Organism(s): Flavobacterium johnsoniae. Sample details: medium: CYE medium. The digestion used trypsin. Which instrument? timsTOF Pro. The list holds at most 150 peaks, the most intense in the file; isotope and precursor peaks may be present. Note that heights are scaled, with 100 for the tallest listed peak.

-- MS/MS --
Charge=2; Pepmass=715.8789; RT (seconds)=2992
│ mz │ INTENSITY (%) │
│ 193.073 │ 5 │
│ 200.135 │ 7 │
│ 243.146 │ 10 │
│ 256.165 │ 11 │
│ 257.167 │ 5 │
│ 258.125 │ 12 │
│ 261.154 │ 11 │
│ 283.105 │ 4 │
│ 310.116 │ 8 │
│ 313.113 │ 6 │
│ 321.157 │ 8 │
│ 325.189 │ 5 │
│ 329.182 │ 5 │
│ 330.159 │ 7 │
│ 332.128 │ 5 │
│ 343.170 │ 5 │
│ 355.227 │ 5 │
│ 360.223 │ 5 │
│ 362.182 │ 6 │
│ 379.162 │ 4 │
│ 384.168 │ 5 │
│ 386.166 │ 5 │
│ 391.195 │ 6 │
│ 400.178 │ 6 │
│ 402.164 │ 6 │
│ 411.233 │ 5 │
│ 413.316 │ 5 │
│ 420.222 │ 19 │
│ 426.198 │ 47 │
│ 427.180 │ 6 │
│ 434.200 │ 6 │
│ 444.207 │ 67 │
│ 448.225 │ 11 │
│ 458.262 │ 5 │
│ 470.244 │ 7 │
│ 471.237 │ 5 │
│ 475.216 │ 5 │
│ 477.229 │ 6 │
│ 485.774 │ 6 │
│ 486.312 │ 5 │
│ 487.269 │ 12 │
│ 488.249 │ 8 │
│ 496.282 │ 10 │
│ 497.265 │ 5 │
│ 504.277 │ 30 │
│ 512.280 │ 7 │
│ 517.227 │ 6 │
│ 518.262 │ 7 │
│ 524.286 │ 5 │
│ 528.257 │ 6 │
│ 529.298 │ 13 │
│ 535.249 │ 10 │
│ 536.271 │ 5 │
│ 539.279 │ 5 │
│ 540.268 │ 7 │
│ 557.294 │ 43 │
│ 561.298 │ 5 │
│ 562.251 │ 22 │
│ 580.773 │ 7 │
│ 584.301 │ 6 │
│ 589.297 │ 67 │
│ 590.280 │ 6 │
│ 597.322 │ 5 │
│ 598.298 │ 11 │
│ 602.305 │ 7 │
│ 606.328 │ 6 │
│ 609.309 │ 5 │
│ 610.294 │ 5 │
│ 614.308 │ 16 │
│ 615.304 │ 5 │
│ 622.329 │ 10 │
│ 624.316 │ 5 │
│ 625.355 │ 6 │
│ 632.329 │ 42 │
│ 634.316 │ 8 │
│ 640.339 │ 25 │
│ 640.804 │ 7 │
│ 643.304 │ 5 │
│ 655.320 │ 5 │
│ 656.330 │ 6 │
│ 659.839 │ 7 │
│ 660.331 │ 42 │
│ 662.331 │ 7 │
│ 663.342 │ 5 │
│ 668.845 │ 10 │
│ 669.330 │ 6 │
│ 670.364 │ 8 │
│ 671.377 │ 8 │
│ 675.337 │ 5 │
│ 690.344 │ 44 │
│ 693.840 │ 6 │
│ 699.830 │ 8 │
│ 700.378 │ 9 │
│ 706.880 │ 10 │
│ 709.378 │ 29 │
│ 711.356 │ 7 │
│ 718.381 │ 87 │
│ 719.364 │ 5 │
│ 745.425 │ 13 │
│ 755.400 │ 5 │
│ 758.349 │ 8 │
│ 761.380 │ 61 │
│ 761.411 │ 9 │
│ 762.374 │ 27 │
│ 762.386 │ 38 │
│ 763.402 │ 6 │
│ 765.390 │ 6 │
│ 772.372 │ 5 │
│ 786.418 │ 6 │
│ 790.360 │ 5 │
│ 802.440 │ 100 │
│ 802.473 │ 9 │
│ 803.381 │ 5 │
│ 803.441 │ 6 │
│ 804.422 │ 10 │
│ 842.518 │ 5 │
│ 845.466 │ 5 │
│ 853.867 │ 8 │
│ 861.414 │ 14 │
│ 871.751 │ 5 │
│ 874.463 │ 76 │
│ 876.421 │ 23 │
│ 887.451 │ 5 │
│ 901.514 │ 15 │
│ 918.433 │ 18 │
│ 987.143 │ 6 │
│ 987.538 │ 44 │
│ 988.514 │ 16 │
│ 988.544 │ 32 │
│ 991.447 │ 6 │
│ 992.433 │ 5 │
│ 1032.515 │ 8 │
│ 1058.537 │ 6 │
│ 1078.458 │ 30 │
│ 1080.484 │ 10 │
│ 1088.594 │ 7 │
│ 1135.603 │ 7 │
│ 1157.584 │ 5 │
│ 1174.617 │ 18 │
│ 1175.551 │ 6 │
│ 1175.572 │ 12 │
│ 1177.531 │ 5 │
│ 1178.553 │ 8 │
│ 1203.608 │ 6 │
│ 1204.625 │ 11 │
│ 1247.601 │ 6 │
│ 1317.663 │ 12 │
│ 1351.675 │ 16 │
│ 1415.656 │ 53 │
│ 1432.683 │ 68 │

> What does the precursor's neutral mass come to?
1429.743 Da, where the mass equals 2 times (m/z − 1.00728).

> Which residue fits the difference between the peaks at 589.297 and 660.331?
gap=71.034; residue=alanine (A); residue mass=71.037

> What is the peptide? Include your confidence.
1. INDTLLTAPTSER [very high, 99%]

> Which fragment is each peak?
874.463 = y8 | 444.207 = b4 | 589.297 = y5 | 761.380 = y7 | 426.198 = b4-H2O | 987.538 = y9 | 557.294 = b5 | 660.331 = y6 | 762.386 = y7 13C | 988.544 = y9 13C | 529.298 = a5 | 1317.663 = y12 | 706.880 = precursor-H2O++ | 670.364 = b6 | 200.135 = a2 | 540.268 = b5-NH3 | 602.305 = y11++ | 1088.594 = y10 | 1203.608 = y11 | 391.195 = y3 | 427.180 = b4-NH3 | 475.216 = y4-NH3 | 643.304 = y6-NH3 | 539.279 = b5-H2O
Probably mixed in: WAGSLGGELSDNAR/2 at m/z 716.84, with 258.125 = b2 | 675.337 = y6 | 758.349 = b8 | 918.433 = y9 | 1175.572 = y12